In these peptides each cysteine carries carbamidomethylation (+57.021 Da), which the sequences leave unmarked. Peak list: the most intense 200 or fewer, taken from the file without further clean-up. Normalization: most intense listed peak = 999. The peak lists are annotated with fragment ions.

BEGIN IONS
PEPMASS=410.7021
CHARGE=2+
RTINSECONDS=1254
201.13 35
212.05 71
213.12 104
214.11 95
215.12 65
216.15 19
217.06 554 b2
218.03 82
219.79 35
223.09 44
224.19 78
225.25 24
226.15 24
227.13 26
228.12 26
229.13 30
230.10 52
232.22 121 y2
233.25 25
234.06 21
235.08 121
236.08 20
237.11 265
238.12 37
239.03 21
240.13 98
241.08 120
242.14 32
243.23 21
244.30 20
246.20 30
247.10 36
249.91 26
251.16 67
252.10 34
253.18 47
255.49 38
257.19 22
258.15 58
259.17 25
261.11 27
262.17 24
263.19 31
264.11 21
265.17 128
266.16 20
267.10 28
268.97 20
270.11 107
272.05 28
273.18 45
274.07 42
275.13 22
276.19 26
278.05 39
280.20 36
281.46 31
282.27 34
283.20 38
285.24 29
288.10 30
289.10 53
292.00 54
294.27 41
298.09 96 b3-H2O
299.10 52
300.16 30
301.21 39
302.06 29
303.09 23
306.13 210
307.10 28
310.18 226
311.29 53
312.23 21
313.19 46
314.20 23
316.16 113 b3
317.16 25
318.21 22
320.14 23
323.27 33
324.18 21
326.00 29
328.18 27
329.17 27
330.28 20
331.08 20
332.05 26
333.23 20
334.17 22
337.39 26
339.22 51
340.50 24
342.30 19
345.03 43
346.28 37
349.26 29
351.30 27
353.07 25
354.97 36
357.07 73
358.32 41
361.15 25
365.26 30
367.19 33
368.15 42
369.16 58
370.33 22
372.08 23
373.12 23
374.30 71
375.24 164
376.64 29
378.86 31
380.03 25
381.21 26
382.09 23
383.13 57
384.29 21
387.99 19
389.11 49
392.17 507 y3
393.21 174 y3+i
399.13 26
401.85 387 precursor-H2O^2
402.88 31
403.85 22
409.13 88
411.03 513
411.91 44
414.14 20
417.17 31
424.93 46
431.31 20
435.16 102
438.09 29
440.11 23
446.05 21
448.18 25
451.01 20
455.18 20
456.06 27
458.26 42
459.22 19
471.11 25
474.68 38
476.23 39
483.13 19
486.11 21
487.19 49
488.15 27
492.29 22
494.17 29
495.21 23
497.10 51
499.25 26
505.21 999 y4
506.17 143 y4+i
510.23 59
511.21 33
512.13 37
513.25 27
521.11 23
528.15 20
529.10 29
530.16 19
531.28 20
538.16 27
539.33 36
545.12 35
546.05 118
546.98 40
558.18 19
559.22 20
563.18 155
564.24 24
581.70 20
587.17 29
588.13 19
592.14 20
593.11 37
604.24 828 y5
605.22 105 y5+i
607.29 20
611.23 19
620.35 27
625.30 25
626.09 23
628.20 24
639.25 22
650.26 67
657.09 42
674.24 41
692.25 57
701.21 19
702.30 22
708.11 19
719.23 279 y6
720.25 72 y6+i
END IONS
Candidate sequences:
1. TDVLCGR	very strong
Formula: C32H57N11O12S
Precursor mass error: -1.5 ppm
Bonds covered: 5 of 6
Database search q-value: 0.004
From protein: Pantothenate synthetase (panC, P52998)
Taxon: Bacillus subtilis
Precursor neutral mass: 819.390 Da

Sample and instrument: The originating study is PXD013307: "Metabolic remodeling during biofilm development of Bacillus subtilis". The sample was taken from Bacillus subtilis subsp. subtilis NCIB 3610 = ATCC 6051 = DSM 10. Sample details: strain: NCIB 3610; material: pellicle biofilm cells; time: 32 h. Enzyme: trypsin. The fragmentation method was HCD. Fragment tolerance: 0.5 m/z.